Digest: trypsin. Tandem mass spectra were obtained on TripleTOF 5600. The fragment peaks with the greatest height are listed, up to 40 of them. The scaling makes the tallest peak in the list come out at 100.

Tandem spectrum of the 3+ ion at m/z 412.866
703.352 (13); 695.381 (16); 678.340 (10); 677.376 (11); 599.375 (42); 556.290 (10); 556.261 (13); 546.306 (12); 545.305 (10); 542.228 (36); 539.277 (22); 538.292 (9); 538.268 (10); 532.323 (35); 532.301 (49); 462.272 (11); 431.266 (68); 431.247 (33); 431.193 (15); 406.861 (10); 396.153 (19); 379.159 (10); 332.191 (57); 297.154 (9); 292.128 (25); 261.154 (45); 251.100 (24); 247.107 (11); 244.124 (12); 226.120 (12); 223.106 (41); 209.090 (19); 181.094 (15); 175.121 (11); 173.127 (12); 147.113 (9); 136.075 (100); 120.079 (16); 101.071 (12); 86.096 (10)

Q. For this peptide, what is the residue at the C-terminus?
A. Lysine, symbol K.

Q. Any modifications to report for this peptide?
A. No, none.

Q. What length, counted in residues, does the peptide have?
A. 10 residues in total.

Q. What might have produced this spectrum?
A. YSYQYTVANK - 99%

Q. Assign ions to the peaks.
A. y1+ at 147.113; y2+ at 261.154; y3+ at 332.191; y4+ at 431.266; y5+ at 532.301; y6+ at 695.381; b2+ at 251.100; b4+ at 542.228; y6-NH3+ at 678.340; b3-H2O+ at 396.153; a2+ at 223.106; parent-H2O+++ at 406.861; int. YQ at 292.128; int. SYQ at 379.159; Imm-Q at 101.071; Imm-Y at 136.075

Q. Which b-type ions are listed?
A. b2 and b4.